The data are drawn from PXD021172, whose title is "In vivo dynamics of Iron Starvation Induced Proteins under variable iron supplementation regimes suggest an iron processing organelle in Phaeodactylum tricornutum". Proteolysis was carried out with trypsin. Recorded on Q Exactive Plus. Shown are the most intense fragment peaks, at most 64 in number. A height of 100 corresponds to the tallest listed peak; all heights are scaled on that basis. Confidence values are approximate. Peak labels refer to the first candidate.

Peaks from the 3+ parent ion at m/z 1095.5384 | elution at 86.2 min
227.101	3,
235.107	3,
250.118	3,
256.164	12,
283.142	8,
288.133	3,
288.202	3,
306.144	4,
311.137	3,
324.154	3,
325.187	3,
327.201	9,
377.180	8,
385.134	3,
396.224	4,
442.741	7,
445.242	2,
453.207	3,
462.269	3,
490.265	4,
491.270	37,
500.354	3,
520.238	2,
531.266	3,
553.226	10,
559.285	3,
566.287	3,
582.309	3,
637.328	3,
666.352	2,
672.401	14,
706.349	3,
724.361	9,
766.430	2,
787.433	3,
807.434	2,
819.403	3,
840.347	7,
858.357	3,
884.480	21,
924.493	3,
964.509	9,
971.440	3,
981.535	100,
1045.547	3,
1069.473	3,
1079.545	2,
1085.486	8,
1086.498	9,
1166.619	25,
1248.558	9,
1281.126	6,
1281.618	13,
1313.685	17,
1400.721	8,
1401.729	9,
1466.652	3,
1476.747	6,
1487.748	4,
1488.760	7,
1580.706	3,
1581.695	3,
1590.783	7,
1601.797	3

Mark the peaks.
y2: 288.20
y4: 500.35
y5: 672.40
y6: 787.43
y7: 884.48
y7++: 442.74
y8: 981.54
y8++: 491.27
y10: 1166.62
y11: 1313.69
y12: 1476.75
y13: 1590.78
y23++: 1281.13
b3: 256.16
b4: 327.20
b5: 490.27
b6: 637.33
b7: 724.36
b16: 1581.70
y8-NH3: 964.51
b7-H2O: 706.35
a5: 462.27
PE internal: 227.10
AY internal: 235.11
YF-CO internal: 283.14
AAY internal: 306.14
YF internal: 311.14
PPE internal: 324.15
PDD[Carbamidomethyl] internal: 385.13
PPEGGD internal: 553.23
y23++ isotope: 1281.62

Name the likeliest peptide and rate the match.
ALAAYFSPPEGGDFGTLNYFANPPDD[Carbamidomethyl]LVLR
Match probability: 90%

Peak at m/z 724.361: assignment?
The peak at m/z 724.361 is b7: the first 7 residues (ALAAYFS), charge 1+.

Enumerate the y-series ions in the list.
y2, y4, y5, y6, y7, y8, y10, y11, y12, y13 and y23.

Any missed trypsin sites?
None present.